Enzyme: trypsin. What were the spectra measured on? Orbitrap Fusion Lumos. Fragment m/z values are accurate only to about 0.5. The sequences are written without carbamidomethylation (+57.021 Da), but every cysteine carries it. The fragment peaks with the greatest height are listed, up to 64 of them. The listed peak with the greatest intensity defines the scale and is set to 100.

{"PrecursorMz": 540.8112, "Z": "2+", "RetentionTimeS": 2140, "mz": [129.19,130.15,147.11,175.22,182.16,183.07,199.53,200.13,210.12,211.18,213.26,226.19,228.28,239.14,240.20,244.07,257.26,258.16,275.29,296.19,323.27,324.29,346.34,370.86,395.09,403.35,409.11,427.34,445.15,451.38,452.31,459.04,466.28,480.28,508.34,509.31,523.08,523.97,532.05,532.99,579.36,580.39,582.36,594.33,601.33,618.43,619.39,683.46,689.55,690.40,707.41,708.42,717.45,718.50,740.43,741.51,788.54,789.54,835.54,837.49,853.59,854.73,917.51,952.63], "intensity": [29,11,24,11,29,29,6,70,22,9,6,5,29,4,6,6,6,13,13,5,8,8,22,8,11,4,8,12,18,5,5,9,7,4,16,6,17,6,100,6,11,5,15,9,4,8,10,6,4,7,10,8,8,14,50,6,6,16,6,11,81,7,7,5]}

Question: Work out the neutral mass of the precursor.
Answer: That works out to 1079.608 Da: (m/z − 1.00728) × 2.

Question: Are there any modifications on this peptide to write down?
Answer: No, none.

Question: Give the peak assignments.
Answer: 147.11 is y1 | 275.29 is y2 | 346.34 is y3 | 445.15 is y4 | 582.36 is y5 | 683.46 is y6 | 740.43 is y7 | 370.86 is y7(2+) | 853.59 is y8 | 952.63 is y9 | 228.28 is b2 | 129.19 is y1-H2O | 257.26 is y2-H2O | 258.16 is y2-NH3 | 835.54 is y8-H2O | 210.12 is b2-H2O | 323.27 is b3-H2O | 324.29 is b3-NH3 | 618.43 is b6-H2O | 619.39 is b6-NH3 | 717.45 is b7-H2O | 718.50 is b7-NH3 | 788.54 is b8-H2O | 789.54 is b8-NH3 | 917.51 is b9-NH3 | 200.13 is a2 | 427.34 is y4-H2O or y8(2+) | 532.05 is precursor-H2O(2+) | 741.51 is y7 iso1 | 854.73 is y8 iso1

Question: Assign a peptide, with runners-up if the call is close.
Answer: {"QVLGTHVAQK": "99%"}